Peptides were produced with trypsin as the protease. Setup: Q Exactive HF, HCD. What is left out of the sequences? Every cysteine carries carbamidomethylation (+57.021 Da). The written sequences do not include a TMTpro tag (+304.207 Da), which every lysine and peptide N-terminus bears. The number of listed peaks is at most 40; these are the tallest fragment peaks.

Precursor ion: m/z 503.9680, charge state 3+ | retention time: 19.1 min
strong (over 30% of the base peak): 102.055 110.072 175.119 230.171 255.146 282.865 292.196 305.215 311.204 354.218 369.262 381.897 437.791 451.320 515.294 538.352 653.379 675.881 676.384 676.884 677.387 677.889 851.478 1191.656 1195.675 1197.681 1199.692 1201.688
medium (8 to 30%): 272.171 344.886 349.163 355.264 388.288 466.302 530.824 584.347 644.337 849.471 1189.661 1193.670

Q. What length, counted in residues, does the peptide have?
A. The peptide has 8 residues.

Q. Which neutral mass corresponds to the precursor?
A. It is 1508.882 Da, since (m/z − 1.00728) × 3 gives that value.

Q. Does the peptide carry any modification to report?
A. No, there is none to report.

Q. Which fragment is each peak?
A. [(175.119, "y1 +R"), (272.171, "y2 +P"), (515.294, "y5 +TAA"), (644.337, "y6 +E"), (369.262, "b1++ +K"), (584.347, "b5++"), (255.146, "y2-NH3"), (102.055, "imm. E"), (305.215, "cleaved tag")]

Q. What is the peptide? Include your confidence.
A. {"KEETAAPR": 0.99}

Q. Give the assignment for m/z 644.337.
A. Ion y6 is the peak at m/z 644.337: the last 6 residues (ETAAPR), charge 1+.